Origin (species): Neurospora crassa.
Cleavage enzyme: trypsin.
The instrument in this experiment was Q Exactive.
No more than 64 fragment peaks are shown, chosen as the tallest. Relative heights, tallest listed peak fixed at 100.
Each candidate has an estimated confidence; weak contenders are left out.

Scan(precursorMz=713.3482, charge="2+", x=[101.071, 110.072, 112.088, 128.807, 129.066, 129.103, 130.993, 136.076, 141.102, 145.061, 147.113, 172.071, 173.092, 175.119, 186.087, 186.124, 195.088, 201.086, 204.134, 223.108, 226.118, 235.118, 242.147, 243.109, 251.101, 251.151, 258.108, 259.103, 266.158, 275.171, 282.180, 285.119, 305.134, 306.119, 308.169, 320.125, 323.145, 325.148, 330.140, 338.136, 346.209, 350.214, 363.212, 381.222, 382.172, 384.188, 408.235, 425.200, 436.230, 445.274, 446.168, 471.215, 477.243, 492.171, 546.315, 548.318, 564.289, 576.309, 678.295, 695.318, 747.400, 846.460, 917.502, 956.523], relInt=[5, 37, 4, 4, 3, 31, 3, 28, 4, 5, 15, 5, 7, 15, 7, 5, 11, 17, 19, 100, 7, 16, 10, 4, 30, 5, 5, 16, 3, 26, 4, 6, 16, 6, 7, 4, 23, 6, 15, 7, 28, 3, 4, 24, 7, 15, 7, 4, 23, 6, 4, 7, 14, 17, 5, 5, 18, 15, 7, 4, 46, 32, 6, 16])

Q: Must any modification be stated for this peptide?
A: Negative.

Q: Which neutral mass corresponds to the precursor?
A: Computed: 1424.682 Da. Method: (m/z − 1.00728) × 2.

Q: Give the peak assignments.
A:
- 147.113: y(1) +K
- 204.134: y(2) +G
- 275.171: y(3) +A
- 346.209: y(4) +A
- 445.274: y(5) +V
- 546.315: y(6) +T
- 747.400: y(8) +SN
- 846.460: y(9) +V
- 917.502: y(10) +A
- 251.101: b(2) +SY
- 338.136: b(3) +S
- 129.103: y(1)-H2O
- 186.124: y(2)-H2O
- 320.125: b(3)-H2O
- 492.171: b(5)-NH3
- 223.108: a(2)
- 101.071: int. AG-CO
- 129.066: int. AG
- 145.061: int. SG
- 172.071: int. GN
- 186.087: int. NA
- 243.109: int. GNA
- 259.103: int. SGN
- 330.140: int. SGNA
- 136.076: immonium Y

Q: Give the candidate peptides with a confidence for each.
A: SYSGNAVSNTVAAGK - firm